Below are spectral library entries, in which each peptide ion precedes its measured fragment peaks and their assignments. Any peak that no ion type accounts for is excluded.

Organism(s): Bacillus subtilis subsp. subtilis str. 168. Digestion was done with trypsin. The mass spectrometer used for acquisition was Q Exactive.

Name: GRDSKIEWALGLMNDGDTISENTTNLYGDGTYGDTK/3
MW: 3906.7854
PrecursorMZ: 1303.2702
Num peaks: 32
129.103 21 y1-18
130.087 11 y1-17
147.113 18 y1
159.093 19 Imm-W
248.161 72 y2
329.156 32 b3
363.188 10 y3
420.211 40 y4
544.288 25 b5
583.277 34 y5
629.378 9 a6
657.370 23 b6
741.342 82 y7
786.413 50 b7
913.392 100 y9
971.465 13 b18-18^2
972.488 46 b8
980.471 11 b18^2
1043.524 47 b9
1076.457 89 y10
1156.613 59 b10
1189.541 34 y11
1213.628 13 b11
1326.710 21 b12
1404.623 28 y13
1505.676 17 y14
1619.713 14 y15
1686.828 44 b15
1835.788 14 y17
1836.777 18 y17 M+1
1858.869 39 b17
2403.132 12 b22
ID confidence: 99%